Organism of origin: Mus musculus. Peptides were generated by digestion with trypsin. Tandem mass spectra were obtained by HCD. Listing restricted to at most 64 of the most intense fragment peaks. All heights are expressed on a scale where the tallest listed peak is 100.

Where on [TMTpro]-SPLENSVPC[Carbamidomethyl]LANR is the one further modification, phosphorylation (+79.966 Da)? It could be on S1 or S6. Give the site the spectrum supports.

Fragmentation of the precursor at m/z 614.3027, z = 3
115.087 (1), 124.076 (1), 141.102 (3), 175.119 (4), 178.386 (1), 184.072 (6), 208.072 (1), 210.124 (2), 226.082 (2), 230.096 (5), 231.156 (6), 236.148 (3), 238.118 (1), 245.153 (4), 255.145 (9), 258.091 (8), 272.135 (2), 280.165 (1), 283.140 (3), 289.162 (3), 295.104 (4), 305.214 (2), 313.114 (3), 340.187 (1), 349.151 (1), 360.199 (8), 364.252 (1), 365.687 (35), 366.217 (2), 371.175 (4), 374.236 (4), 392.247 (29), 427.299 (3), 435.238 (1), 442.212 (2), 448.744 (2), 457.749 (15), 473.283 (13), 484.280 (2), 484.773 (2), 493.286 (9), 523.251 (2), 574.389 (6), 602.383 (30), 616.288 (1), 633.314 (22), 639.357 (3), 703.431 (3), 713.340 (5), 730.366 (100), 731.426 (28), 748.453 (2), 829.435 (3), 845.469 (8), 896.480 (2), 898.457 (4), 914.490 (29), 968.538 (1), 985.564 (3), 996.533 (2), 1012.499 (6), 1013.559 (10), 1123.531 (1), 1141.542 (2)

Placement on S6 fits b1 at 392.247, b3 at 602.383 and b4 at 731.426; placement on S1 does not. Modified at S6: [TMTpro]-SPLENS[Phospho]VPC[Carbamidomethyl]LANR.

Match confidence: confident
Peak identities: 175.119 y1, 230.096 internal PC[Carbamidomethyl]-CO, 258.091 internal PC[Carbamidomethyl], 272.135 y2-NH3, 289.162 y2, 305.214 tag ion, 340.187 internal PLE, 360.199 y3, 364.252 a1, 365.687 y6^2, 371.175 internal PC[Carbamidomethyl]L, 392.247 b1, 442.212 internal PC[Carbamidomethyl]LA, 473.283 y4, 574.389 a3, 602.383 b3, 616.288 y5-NH3, 633.314 y5, 703.431 a4, 713.340 y6-NH3, 730.366 y6, 731.426 b4, 829.435 y7, 845.469 b5, 898.457 y8-H3PO4, 914.490 b6-H3PO4, 1013.559 b7-H3PO4, 1141.542 y10-H3PO4